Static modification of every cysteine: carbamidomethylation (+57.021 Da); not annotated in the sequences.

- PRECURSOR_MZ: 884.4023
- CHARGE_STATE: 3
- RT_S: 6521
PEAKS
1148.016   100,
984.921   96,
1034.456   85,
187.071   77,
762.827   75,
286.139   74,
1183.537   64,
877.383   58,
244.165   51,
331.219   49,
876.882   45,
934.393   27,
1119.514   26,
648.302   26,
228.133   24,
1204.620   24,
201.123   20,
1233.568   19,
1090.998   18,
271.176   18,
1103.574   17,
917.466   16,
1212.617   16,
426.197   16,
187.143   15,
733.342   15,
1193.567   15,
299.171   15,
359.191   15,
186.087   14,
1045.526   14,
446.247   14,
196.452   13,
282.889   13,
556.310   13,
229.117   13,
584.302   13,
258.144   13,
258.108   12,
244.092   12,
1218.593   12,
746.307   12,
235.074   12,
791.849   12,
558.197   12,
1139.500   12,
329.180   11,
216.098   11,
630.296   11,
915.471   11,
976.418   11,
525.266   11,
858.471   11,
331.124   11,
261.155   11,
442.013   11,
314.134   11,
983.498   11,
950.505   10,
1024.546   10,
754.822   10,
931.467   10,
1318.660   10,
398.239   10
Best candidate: GEVAGGLVTDLDNCSVMAVDSDDRR
P(correct): 0.99
Mods: only the fixed ones | Chemical formula: C105H175N33O43S2 | Calculated mass: 2650.1963 Da | Bonds covered: 13 of 24 | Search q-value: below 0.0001 | Protein: DCC-interacting protein 13-alpha (APPL1, A0A671X9V0) | Protein positions: 316-340 | Protein's organism: Sparus aurata | Order not fixed by the main ion series: G1-E2, L11-D12, N13-D20, S21-D22
What each peak is:
ion	m/z
internal-AGG	186.087
b2	187.071
internal-VT	201.123
internal-VAG	228.133
internal-EV	229.117
a3	258.144
b3	286.139
internal-AGGL	299.171
y2	331.219
y3	446.247
a7	556.310
b7	584.302
y5-H2O	630.296
y5	648.302
y6-NH3	746.307
y13^2	762.827
y15^2	876.882
y15^2 M+1	877.383
y16^2	934.393
y17-NH3^2	976.418
y17^2	984.921
y18^2	1034.456
y19^2	1090.998
y20^2	1119.514
y21-NH3^2	1139.500
y21^2	1148.016
y22^2	1183.537

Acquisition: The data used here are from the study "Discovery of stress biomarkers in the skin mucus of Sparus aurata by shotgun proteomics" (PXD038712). The analysed material came from Sparus aurata. The sample: material: skin mucus; treatment: hypoxia. Digest: trypsin. Instrument = Q Exactive.